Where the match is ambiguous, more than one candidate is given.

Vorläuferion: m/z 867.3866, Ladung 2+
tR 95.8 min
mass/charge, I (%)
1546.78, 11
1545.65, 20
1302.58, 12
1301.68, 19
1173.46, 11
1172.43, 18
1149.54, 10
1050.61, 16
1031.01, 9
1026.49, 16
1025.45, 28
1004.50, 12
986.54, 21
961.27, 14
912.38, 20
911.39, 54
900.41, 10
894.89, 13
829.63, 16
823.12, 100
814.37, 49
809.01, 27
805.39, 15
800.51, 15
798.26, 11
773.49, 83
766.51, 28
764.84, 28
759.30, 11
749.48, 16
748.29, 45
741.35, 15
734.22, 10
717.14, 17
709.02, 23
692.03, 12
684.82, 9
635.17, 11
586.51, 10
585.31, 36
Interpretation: DAREIYYNFEDEVA
Assignment confidence: 99%
Alternatives: nothing close
Elemental formula: C77H108N18O28
Calculated mass: 1732.7580 Da
Bond coverage: 7 of 13
Protein: Fatty acid synthase subunit alpha (fas2, Q10289)
Species: Schizosaccharomyces pombe
Fragment ions: b5 585.31, b11 2+ or y6 709.02, b6 748.29, b6 13C 749.48, b12 2+ 773.49, y7-H2O 805.39, y7 823.12, b7 911.39, b7 13C 912.38, y8 986.54, b8 1025.45, b8 13C 1026.49, y9 1149.54, b9 1172.43, b9 13C 1173.46, b10 1301.68, b10 13C 1302.58, b12 1545.65, b12 13C 1546.78

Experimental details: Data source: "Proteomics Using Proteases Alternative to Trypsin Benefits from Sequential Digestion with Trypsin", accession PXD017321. The material is from Schizosaccharomyces pombe OY26. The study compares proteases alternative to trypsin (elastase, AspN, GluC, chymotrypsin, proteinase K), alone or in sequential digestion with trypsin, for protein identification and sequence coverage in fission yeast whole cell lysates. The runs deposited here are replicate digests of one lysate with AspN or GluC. Sample details: strain: oy26; material: whole cell lysate; extract: in-gel digest with AspN. Enzyme: Asp-N. How were the spectra acquired? On LTQ Orbitrap Elite, using CID. Fragment tolerance: 0.5 m/z.